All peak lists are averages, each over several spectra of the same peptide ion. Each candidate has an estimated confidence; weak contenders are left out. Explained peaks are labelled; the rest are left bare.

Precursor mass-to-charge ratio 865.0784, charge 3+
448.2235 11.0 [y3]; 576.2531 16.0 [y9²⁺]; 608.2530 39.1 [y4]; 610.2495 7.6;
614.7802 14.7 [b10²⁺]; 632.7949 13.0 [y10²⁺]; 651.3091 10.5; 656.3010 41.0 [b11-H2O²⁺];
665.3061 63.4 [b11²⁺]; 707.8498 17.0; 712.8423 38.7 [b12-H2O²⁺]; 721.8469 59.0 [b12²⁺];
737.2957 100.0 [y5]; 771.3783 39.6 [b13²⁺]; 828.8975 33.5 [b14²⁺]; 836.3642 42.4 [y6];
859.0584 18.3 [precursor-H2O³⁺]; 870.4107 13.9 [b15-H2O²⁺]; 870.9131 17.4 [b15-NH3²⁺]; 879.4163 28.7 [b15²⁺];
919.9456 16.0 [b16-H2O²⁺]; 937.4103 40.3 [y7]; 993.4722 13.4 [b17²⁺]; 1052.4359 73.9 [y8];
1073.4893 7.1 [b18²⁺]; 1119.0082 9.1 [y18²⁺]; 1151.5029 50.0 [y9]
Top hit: IGWSC[+57.0215]RPLEETIVDTVEC[+57.0215]C[+57.0215]LR (99%)
Backbone bonds with an ion: 10 of 20 | Order taken from the database: I1-W3, S4-E10, C19-R21

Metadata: Organism(s): Zea mays. Acquired with CID fragmentation.